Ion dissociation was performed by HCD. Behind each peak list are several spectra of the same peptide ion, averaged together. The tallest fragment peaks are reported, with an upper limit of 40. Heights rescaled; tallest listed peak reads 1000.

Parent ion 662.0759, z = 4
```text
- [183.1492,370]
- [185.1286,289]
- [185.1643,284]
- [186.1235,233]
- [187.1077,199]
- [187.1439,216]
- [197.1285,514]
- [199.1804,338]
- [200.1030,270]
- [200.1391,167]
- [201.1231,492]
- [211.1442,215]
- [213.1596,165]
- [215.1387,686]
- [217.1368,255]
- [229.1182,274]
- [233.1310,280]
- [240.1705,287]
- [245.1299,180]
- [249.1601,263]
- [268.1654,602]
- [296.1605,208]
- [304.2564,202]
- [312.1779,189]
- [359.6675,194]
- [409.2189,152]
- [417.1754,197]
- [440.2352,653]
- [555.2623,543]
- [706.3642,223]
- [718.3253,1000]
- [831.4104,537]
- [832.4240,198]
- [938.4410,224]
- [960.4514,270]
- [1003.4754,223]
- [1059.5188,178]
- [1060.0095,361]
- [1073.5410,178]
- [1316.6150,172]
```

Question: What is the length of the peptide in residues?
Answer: Number of residues: 22.

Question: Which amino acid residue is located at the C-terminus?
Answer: Arginine, R.

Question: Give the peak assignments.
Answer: {"y2": 312.1779, "y3": 440.2352, "y4": 555.2623, "y5": 718.3253, "y5 2+": 359.6675, "y6": 831.4104, "y7": 960.4514, "y8": 1073.5410, "y10": 1316.6150, "y15 2+": 938.4410, "b3": 268.1654, "a3": 240.1705, "internal PI-CO": 183.1492, "internal AQ": 200.1030, "internal DL-CO": 201.1231, "internal PI": 211.1442, "internal DL": 229.1182, "y6 13C": 832.4240}

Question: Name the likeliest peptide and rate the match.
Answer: GPILM[+15.9949]LEGFFHAQDLEIYDQHR
Reliability: 0.99

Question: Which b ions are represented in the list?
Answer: b3.

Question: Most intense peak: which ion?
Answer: m/z 718.3253 = y5; the last 5 residues (YDQHR), charge 1+.

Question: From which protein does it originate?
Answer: Alanine racemase, catabolic (dadX, P29012), residues 74 to 95.

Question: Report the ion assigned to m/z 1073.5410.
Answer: The ion y8 gives the peak at m/z 1073.5410; it corresponds to the last 8 residues (LEIYDQHR), charge 1+.